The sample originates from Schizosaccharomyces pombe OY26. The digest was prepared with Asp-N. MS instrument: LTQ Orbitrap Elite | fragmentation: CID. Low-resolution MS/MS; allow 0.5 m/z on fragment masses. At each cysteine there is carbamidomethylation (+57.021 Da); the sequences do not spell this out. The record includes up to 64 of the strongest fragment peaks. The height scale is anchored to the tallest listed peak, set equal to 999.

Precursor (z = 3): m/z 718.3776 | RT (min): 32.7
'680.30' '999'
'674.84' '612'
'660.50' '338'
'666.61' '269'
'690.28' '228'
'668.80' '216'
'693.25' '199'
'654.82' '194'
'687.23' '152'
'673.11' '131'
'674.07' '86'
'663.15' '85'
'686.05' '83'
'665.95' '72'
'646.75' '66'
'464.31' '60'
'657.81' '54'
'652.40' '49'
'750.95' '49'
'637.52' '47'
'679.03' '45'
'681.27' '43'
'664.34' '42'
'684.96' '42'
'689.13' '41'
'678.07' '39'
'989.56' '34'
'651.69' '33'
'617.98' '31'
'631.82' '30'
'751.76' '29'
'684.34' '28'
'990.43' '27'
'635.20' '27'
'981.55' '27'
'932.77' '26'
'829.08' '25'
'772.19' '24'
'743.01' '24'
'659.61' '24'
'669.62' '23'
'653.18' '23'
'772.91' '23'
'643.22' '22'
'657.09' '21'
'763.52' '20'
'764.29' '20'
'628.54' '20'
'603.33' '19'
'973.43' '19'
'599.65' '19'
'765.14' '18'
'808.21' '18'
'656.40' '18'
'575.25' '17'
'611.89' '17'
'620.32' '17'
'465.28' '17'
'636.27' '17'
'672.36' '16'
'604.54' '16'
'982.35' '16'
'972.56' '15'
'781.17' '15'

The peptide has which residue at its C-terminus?
Arginine, i.e. R.

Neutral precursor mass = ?
Applying (m/z − 1.00728) × 3 yields 2152.111 Da.

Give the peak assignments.
680.30 = y(17)+++; 660.50 = b(17)+++; 690.28 = y(6)-NH3; 673.11 = y(12)++; 464.31 = y(4); 750.95 = y(13)++; 989.56 = y(9); 990.43 = y(9) isotope; 829.08 = y(14)++; 465.28 = y(4) isotope

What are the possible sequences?
DQPRRRRQAPQGNEAFAR (99%)